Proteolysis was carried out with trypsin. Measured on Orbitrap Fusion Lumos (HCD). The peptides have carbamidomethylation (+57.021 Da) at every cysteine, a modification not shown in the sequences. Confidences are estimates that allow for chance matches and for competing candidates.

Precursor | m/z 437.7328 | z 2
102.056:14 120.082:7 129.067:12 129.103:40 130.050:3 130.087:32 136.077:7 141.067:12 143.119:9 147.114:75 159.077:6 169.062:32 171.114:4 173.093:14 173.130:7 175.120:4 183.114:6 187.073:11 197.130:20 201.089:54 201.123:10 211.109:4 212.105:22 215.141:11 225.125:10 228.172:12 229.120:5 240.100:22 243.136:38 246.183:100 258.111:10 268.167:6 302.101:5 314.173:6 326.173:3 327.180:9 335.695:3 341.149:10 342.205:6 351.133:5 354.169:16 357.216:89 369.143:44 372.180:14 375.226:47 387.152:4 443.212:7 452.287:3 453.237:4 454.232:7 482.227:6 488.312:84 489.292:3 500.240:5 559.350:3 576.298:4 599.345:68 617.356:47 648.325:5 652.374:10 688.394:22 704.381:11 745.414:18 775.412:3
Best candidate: EGAEIEVK
Reliability: confident, 99%
Precursor mass error: +7.6 ppm
Matched intensity: 82%
Precursor neutral mass: 873.451 Da
Peak identities: 102.056 -> a1, 129.067 -> int(GA), 129.103 -> y1-H2O, 130.087 -> y1-NH3, 147.114 -> y1, 159.077 -> a2, 169.062 -> b2-H2O, 173.093 -> int(AE-CO), 187.073 -> b2, 201.089 -> int(AE), 211.109 -> int(EV-H2O), 215.141 -> int(EI-CO), 225.125 -> int(EI-H2O), 228.172 -> y2-H2O, 229.120 -> int(EV), 240.100 -> b3-H2O, 243.136 -> int(EI), 246.183 -> y2, 258.111 -> b3, 314.173 -> int(AEI), 335.695 -> y6-H2O^2, 342.205 -> int(IEV), 354.169 -> int(EIE-H2O), 357.216 -> y3-H2O, 369.143 -> b4-H2O, 372.180 -> int(EIE), 375.226 -> y3, 387.152 -> b4, 482.227 -> b5-H2O, 488.312 -> y4, 500.240 -> b5, 599.345 -> y5-H2O, 617.356 -> y5, 688.394 -> y6, 745.414 -> y7